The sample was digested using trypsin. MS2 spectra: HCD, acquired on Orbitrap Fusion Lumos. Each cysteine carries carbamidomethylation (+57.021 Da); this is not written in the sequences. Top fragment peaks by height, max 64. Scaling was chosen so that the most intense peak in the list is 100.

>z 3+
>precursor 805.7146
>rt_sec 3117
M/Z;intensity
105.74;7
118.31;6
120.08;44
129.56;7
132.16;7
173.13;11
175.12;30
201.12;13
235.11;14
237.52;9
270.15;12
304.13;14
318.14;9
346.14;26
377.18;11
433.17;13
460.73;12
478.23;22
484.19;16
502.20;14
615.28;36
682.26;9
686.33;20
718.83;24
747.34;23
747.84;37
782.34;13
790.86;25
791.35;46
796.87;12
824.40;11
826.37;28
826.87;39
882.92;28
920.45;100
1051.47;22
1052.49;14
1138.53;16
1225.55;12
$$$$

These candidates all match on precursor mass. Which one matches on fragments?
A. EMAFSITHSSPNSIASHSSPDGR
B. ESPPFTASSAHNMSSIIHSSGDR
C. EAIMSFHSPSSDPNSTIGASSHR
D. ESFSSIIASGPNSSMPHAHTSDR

D, peptide ESFSSIIASGPNSSMPHAHTSDR.

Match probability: 0.99
Matched peaks: 920.45 y8, 120.08 immonium F, 826.87 y16++ M+1, 747.84 y14++ M+1, 615.28 y5, 175.12 y1, 826.37 y16++, 882.92 y17++, 346.14 b3-H2O, 790.86 y15++, 718.83 y13++, 747.34 y14++, 1051.47 y9, 478.23 y4, 686.33 y6, 1138.53 y10, 235.11 int SF, 782.34 y15-NH3++, 201.12 int SI, 433.17 b4-H2O, 1225.55 y11, 460.73 y8++, 377.18 y3, 173.13 int SI-CO